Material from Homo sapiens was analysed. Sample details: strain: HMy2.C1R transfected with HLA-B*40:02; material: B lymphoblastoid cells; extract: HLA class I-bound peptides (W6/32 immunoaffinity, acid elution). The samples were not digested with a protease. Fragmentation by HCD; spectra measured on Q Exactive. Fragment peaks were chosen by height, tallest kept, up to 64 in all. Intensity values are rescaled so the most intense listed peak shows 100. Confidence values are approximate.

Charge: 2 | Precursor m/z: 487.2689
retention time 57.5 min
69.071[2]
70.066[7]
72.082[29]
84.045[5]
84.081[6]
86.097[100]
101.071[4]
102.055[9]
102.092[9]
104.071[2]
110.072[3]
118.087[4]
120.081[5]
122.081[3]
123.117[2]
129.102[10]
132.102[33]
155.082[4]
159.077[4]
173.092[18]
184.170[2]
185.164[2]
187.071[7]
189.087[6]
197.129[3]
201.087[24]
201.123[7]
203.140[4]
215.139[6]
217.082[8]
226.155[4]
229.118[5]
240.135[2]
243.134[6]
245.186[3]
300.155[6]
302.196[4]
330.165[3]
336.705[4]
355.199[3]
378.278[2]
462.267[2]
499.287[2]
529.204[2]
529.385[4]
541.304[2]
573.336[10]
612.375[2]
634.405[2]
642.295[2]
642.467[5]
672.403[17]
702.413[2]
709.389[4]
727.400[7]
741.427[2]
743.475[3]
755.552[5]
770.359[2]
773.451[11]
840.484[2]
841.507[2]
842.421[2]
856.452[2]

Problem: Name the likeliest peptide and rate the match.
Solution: {"AEALRISDV": "confident, 99%"}

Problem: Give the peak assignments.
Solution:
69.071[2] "none"
70.066[7] "none"
72.082[29] "imm. V"
84.045[5] "imm. E-18"
84.081[6] "none"
86.097[100] "imm. L/I"
101.071[4] "none"
102.055[9] "imm. E"
102.092[9] "none"
104.071[2] "none"
110.072[3] "none"
118.087[4] "y(1)"
120.081[5] "none"
122.081[3] "none"
123.117[2] "none"
129.102[10] "none"
132.102[33] "none"
155.082[4] "none"
159.077[4] "none"
173.092[18] "a(2)"
184.170[2] "none"
185.164[2] "none"
187.071[7] "none"
189.087[6] "none"
197.129[3] "none"
201.087[24] "b(2)"
201.123[7] "IS internal"
203.140[4] "none"
215.139[6] "none"
217.082[8] "none"
226.155[4] "none"
229.118[5] "none"
240.135[2] "none"
243.134[6] "none"
245.186[3] "none"
300.155[6] "none"
302.196[4] "none"
330.165[3] "none"
336.705[4] "none"
355.199[3] "none"
378.278[2] "none"
462.267[2] "none"
499.287[2] "none"
529.204[2] "none"
529.385[4] "none"
541.304[2] "b(5)"
573.336[10] "none"
612.375[2] "none"
634.405[2] "none"
642.295[2] "none"
642.467[5] "none"
672.403[17] "none"
702.413[2] "y(6)"
709.389[4] "none"
727.400[7] "none"
741.427[2] "b(7)"
743.475[3] "none"
755.552[5] "none"
770.359[2] "none"
773.451[11] "y(7)"
840.484[2] "none"
841.507[2] "none"
842.421[2] "none"
856.452[2] "b(8)"